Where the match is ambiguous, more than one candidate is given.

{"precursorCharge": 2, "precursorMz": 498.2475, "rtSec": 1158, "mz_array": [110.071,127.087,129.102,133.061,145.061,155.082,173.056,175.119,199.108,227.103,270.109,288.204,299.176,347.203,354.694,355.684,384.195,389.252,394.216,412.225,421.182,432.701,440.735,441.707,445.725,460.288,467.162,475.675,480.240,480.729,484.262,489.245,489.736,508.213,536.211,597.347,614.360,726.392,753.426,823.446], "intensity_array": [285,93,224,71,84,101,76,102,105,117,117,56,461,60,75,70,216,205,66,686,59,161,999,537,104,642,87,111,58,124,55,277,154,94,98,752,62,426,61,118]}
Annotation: 288.204 -> y2, 389.252 -> y3, 460.288 -> y4, 597.347 -> y5, 299.176 -> y5++, 726.392 -> y6, 823.446 -> y7, 412.225 -> y7++, 440.735 -> y8++, 173.056 -> b2, 270.109 -> b3, 536.211 -> b5, 432.701 -> b8++, 354.694 -> y6-H2O++, 145.061 -> a2, 508.213 -> a5, 489.245 -> prec-H2O++, 489.736 -> prec-NH3++, 127.087 -> internal GP-CO, 155.082 -> internal GP, 199.108 -> internal PE-CO, 227.103 -> internal PE, 421.182 -> internal GPEH, 110.071 -> imm. H
Call: DGPEHATRL
Match confidence: high, 99%
Precursor mass error: -2.8 ppm; Matched intensity: 76%; Species: Homo sapiens

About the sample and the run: Taxonomy: Homo sapiens. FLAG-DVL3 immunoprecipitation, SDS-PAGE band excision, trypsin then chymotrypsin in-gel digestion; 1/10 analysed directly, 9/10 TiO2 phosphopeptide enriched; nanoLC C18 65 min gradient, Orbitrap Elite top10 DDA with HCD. Enzyme used for proteolysis: trypsin. Instrument: LTQ Orbitrap Elite; fragmentation: HCD.